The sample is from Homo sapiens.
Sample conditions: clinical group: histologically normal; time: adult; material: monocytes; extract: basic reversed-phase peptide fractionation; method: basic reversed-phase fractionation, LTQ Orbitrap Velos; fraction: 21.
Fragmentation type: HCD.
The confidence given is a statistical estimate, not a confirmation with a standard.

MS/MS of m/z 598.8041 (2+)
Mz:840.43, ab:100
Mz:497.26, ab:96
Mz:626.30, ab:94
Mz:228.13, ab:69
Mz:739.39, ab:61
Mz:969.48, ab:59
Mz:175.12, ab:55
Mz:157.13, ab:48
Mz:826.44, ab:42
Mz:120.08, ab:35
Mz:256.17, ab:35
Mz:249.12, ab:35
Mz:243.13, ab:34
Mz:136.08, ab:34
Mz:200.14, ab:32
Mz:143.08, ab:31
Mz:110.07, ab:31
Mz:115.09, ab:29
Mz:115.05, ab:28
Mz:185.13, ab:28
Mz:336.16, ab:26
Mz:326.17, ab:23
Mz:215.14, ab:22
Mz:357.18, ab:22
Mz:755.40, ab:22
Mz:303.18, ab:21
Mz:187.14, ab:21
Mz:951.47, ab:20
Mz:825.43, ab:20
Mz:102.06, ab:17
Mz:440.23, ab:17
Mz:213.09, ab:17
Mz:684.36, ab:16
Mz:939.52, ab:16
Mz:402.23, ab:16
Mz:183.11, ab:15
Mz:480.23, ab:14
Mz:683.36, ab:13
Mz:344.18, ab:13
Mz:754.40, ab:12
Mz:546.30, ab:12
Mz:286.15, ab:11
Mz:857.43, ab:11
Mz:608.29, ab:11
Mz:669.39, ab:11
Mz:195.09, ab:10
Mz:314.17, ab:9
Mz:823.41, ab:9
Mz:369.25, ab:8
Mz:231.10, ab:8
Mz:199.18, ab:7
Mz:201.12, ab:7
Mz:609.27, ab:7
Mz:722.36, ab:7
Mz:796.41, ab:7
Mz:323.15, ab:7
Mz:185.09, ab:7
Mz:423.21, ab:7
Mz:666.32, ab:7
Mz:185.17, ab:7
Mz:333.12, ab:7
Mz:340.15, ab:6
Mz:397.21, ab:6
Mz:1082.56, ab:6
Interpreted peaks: 175.12 y1 | 303.18 y2 | 440.23 y3 | 497.26 y4 | 626.30 y5 | 739.39 y6 | 840.43 y7 | 969.48 y8 | 1082.56 y9 | 115.05 b1 | 228.13 b2 | 357.18 b3 | 286.15 y2-NH3 | 423.21 y3-NH3 | 480.23 y4-NH3 | 608.29 y5-H2O | 609.27 y5-NH3 | 722.36 y6-NH3 | 823.41 y7-NH3 | 951.47 y8-H2O | 200.14 a2 | 187.14 internal TL-CO | 195.09 internal GH | 213.09 internal ET-H2O | 215.14 internal TL | 231.10 internal ET | 243.13 internal LE | 323.15 internal GHQ | 326.17 internal LET-H2O | 344.18 internal LET | 102.06 imm(E) | 110.07 imm(H)
Peptide matches: {"[+43.0058]-ALETLEGHQR": "almost certain"}
Chemical formula: C49H81N17O18 | Error: -0.8 ppm | Share of listed intensity explained: 62% | Source protein: Flotillin-1 (FLOT1, O75955) | Residues: 100-109 | Organism: Homo sapiens | Observed mass: 1195.594 Da | Order not shown by the fragments: none